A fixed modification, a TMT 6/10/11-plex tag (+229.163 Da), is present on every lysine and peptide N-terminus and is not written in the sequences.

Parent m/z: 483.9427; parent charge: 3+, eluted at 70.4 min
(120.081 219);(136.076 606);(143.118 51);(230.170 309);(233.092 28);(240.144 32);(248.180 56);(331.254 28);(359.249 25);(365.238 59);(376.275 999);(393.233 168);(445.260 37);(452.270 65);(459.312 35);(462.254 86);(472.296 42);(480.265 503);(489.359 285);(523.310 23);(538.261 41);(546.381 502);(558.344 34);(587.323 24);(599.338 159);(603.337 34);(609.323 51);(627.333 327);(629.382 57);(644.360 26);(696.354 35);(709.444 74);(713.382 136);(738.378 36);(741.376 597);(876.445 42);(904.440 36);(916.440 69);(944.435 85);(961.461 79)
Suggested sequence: YSFNYGIK 99%
PTMs: only the fixed ones
Chemical formula: C64[13C]8H106N12[15N]2O17
Calculated monoisotopic mass: 1448.8069 Da
Error: -0.5 ppm
Bonds covered: 7 of 7
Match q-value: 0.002
Protein: GEO11286p1 (CG7072, Q5U126)
Taxon: Drosophila melanogaster
Order not fixed by the main ion series: none
Peak assignments: 376.275 (y1); 136.076 (imm. Y); 741.376 (b4); 480.265 (b2); 546.381 (y3); 627.333 (b3); 230.170 (intact tag); 489.359 (y2); 120.081 (imm. F); 393.233 (b1); 599.338 (a3); 713.382 (a4); 462.254 (b2-18); 944.435 (b6-17); 961.461 (b6); 709.444 (y4); 452.270 (a2); 365.238 (a1); 609.323 (b3-18); 876.445 (a5); 904.440 (b5); 359.249 (y1-17)

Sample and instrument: The sample was sourced from Drosophila melanogaster. Sample details: run type: fraction series; strain: w1118; material: thorax (skeletal muscle), male; mixed conditions: age 1 week and 8 weeks; fraction: 9. Digestion of the proteins employed trypsin. Mass spectrometer: Orbitrap Fusion. Fragmentation method: HCD.